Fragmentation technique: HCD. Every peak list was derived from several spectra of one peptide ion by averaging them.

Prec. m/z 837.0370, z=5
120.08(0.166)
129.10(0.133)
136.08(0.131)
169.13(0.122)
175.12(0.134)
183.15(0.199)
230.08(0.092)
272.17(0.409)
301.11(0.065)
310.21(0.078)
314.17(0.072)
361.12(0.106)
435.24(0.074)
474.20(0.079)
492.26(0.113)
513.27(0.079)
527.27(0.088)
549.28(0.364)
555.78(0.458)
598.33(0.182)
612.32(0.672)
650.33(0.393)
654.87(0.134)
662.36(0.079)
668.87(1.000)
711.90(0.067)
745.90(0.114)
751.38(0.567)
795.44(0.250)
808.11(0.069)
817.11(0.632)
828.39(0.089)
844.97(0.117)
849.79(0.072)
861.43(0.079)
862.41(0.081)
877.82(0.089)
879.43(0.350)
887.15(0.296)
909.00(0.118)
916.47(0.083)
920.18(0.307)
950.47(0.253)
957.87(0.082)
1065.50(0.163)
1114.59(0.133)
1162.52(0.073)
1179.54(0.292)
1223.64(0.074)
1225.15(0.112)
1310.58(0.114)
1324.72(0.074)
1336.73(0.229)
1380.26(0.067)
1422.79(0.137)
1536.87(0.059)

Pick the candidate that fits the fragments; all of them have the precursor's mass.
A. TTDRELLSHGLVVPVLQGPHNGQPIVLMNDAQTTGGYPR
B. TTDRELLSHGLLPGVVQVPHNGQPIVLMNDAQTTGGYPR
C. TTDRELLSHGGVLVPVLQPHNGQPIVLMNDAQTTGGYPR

Answer B: TTDRELLSHGLLPGVVQVPHNGQPIVLMNDAQTTGGYPR.

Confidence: confident
Ion assignments:
immonium Y	136.08
y1	175.12
int(ND)	230.08
y2	272.17
int(NDA)	301.11
int(PIV)	310.21
int(MND)	361.12
y3	435.24
int(LMND)	474.20
y4	492.26
b9^2+	527.27
y5	549.28
b10^2+	555.78
b11^2+	612.32
y6	650.33
b12^2+	668.87
b14^2+	745.90
y7	751.38
b15^2+	795.44
b23^3+	817.11
b16^2+	844.97
y8-H2O	861.43
y8-NH3	862.41
y8	879.43
b25^3+	887.15
b17^2+	909.00
b8	916.47
b26^3+	920.18
y9	950.47
b27^3+	957.87
y10	1065.50
y11-NH3	1162.52
y11	1179.54
b11	1223.64
b23^2+	1225.15
y12	1310.58
b12	1336.73